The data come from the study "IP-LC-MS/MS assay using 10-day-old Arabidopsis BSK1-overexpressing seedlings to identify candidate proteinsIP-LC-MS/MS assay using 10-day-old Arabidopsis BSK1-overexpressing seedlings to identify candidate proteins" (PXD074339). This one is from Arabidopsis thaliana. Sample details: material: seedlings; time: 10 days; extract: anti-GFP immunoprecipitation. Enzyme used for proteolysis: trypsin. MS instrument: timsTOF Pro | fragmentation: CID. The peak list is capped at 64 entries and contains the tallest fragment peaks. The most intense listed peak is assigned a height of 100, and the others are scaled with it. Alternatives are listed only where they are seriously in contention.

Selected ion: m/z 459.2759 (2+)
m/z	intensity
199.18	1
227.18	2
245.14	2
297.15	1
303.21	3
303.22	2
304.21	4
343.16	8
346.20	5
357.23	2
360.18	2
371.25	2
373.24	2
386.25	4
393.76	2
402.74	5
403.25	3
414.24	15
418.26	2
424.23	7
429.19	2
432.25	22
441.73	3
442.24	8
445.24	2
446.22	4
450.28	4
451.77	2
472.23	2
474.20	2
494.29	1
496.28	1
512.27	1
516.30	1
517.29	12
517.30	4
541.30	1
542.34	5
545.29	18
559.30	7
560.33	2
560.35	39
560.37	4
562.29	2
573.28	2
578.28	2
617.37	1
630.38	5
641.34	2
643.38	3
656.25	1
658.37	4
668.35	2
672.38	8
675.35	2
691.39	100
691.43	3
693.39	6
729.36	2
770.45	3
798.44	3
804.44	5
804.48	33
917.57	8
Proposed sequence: LIMKEGVK
Chance of being right: 99%
Formula: C41H76N10O11S; Calculated monoisotopic mass: 916.5416 Da; Precursor mass error: -4.7 ppm; Intensity explained: 61%; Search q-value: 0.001; Species: Arabidopsis thaliana; Residues the ladder does not order: V7-K8
Matched peaks: 691.39 y6; 560.35 y5; 804.48 y7; 432.25 y4; 414.24 y4-H2O; 672.38 b6; 917.57 parent; 346.20 y6++; 542.34 y5-H2O; 402.74 y7++; 450.28 parent-H2O++; 303.21 y3; 245.14 IM internal; 227.18 b2; 199.18 a2